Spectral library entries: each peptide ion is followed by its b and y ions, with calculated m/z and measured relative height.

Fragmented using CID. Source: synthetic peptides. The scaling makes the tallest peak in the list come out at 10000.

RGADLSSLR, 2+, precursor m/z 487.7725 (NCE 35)
175.119, 1500 [y1]; 285.167, 200 [b3]; 288.203, 200 [y2]; 345.693, 100 [y6(2+)]; 375.235, 300 [y3]; 400.194, 8701 [b4]; 409.722, 400 [y8(2+)]; 462.267, 400 [y4]
513.278, 400 [b5]; 575.351, 10000 [y5]; 600.310, 500 [b6]; 687.342, 1400 [b7]; 690.378, 500 [y6]; 761.415, 300 [y7]; 800.426, 2400 [b8]; 818.437, 1500 [y8]

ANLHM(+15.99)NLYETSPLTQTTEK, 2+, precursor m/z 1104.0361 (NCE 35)
377.203, 741 [y3]; 436.230, 1111 [b4]; 478.251, 1111 [y4]; 583.266, 1482 [b5]; 606.309, 1111 [y5]; 697.309, 741 [b6]; 707.357, 2593 [y6]; 810.393, 4443 [b7]
917.494, 10000 [y8]; 954.954, 5186 [y16(2+)]; 973.456, 4075 [b8]; 1004.526, 7407 [y9]; 1011.496, 2964 [y17(2+)]; 1030.983, 741 [b18(2+)]; 1068.518, 741 [y18(2+)]; 1203.546, 2593 [b10]
1234.616, 7778 [y11]; 1290.578, 3704 [b11]; 1397.679, 9258 [y12]; 1500.715, 1852 [b13]; 1510.764, 1852 [y13]; 1601.763, 1111 [b14]; 1624.807, 3704 [y14]; 1729.821, 1482 [b15]
1771.842, 3333 [y15]; 1830.869, 741 [b16]

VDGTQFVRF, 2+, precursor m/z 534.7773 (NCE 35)
166.086, 926 [y1]; 215.103, 2037 [b2]; 272.124, 185 [b3]; 322.187, 10000 [y2]; 348.695, 185 [y5(2+)]; 373.172, 1296 [b4]; 421.256, 3704 [y3]; 427.730, 741 [y7(2+)]
452.238, 5742 [b8(2+)]; 485.243, 555 [y8(2+)]; 501.230, 1482 [b5]; 568.324, 6665 [y4]; 648.299, 1111 [b6]; 696.383, 5186 [y5]; 747.367, 2593 [b7]; 797.430, 741 [y6]
854.452, 5557 [y7]; 903.468, 1482 [b8]; 969.479, 1296 [y8]

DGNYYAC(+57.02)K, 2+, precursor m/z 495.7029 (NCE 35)
147.113, 800 [y1]; 173.056, 500 [b2]; 287.099, 2500 [b3]; 307.143, 2800 [y2]; 378.181, 5898 [y3]; 409.679, 1801 [y6(2+)]; 438.189, 900 [y7(2+)]; 450.162, 3501 [b4]
541.244, 10000 [y4]; 613.225, 1200 [b5]; 684.262, 700 [b6]; 704.307, 6099 [y5]; 818.350, 1200 [y6]; 844.293, 1000 [b7]

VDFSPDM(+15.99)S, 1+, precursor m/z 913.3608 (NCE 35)
368.112, 200 [y3]; 449.203, 200 [b4]; 465.165, 10000 [y4]; 546.256, 100 [b5]; 552.197, 3401 [y5]; 661.283, 700 [b6]; 699.265, 2300 [y6]; 808.318, 2500 [b7]
814.292, 200 [y7]

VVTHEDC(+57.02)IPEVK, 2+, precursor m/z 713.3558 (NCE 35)
246.181, 3000 [y2]; 300.192, 500 [b3]; 341.164, 300 [b6(2+)]; 375.224, 700 [y3]; 421.179, 400 [b7(2+)]; 437.251, 500 [b4]; 472.277, 7002 [y4]; 477.721, 300 [b8(2+)]
495.234, 300 [y8(2+)]; 526.247, 200 [b9(2+)]; 563.763, 3999 [y9(2+)]; 566.293, 1899 [b5]; 585.361, 3000 [y5]; 590.769, 700 [b10(2+)]; 614.287, 10000 [y10(2+)]; 640.303, 500 [b11(2+)]
663.822, 1500 [y11(2+)]; 681.320, 4500 [b6]; 745.391, 1500 [y6]; 841.351, 900 [b7]; 860.418, 3701 [y7]; 954.435, 6699 [b8]; 989.461, 4800 [y8]; 1051.488, 500 [b9]
1126.520, 1100 [y9]; 1180.530, 2700 [b10]; 1227.567, 1600 [y10]; 1279.599, 1801 [b11]

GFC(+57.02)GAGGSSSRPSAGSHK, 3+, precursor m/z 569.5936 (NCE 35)
205.097, 400 [b2]; 342.177, 100 [y7(2+)]; 365.128, 1600 [b3]; 420.228, 200 [y8(2+)]; 422.149, 200 [b4]; 463.744, 200 [y9(2+)]; 493.186, 1200 [b5]; 507.260, 300 [y10(2+)]
512.717, 700 [b11(2+)]; 550.208, 1100 [b6]; 561.243, 200 [b12(2+)]; 579.286, 900 [y12(2+)]; 607.797, 3601 [y13(2+)]; 643.316, 1400 [y14(2+)]; 671.827, 10000 [y15(2+)]; 683.347, 500 [y7]
751.842, 7202 [y16(2+)]; 780.834, 200 [b17(2+)]; 868.325, 200 [b10]

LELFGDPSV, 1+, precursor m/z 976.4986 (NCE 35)
302.171, 800 [y3]; 356.218, 500 [b3]; 417.198, 500 [y4]; 474.219, 500 [y5]; 503.286, 700 [b4]; 560.308, 100 [b5]; 621.288, 2000 [y6]; 675.335, 10000 [b6]
734.372, 3401 [y7]; 772.388, 500 [b7]; 859.420, 2700 [b8]; 863.415, 200 [y8]

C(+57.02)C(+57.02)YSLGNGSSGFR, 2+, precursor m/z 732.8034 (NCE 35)
321.069, 1774 [b2]; 322.187, 645 [y2]; 362.672, 161 [y7(2+)]; 379.209, 806 [y3]; 391.183, 161 [y8(2+)]; 466.241, 1936 [y4]; 484.132, 3225 [b3]; 491.241, 161 [y10(2+)]
553.273, 2419 [y5]; 571.164, 1613 [b4]; 572.773, 323 [y11(2+)]; 610.294, 2903 [y6]; 652.788, 323 [y12(2+)]; 684.248, 1129 [b5]; 724.337, 10000 [y7]; 741.269, 323 [b6]
781.359, 9517 [y8]; 855.312, 806 [b7]; 894.443, 6450 [y9]; 912.334, 806 [b8]; 981.475, 5000 [y10]; 999.366, 161 [b9]; 1144.538, 3708 [y11]; 1290.488, 1613 [b12]

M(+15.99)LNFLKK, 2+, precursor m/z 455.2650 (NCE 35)
147.113, 2900 [y1]; 261.127, 2700 [b2]; 275.208, 2300 [y2]; 325.205, 400 [y5(2+)]; 375.170, 2500 [b3]; 381.747, 600 [y6(2+)]; 382.212, 300 [b6(2+)]; 388.292, 1899 [y3]
522.238, 2900 [b4]; 535.360, 3101 [y4]; 635.322, 3101 [b5]; 649.403, 10000 [y5]; 762.487, 1899 [y6]; 763.417, 1700 [b6]

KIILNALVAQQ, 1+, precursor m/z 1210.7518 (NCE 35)
468.354, 200 [b4]; 582.397, 500 [b5]; 653.434, 1000 [b6]; 743.405, 200 [y7]; 766.519, 2400 [b7]; 856.489, 200 [y8]; 865.587, 9600 [b8]; 936.624, 6602 [b9]
969.573, 100 [y9]; 1064.683, 10000 [b10]; 1082.657, 300 [y10]

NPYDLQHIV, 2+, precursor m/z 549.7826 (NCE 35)
212.103, 808 [b2]; 231.170, 707 [y2]; 305.190, 303 [y5(2+)]; 362.703, 101 [y6(2+)]; 368.229, 2020 [y3]; 375.166, 3333 [b3]; 434.701, 9897 [b7(2+)]; 444.235, 3435 [y7(2+)]
490.193, 1515 [b4]; 491.243, 7979 [b8(2+)]; 492.761, 10000 [y8(2+)]; 496.288, 1414 [y4]; 603.277, 606 [b5]; 609.372, 2020 [y5]; 724.399, 3535 [y6]; 731.336, 808 [b6]
868.395, 2930 [b7]; 887.462, 2627 [y7]; 981.479, 404 [b8]; 984.515, 101 [y8]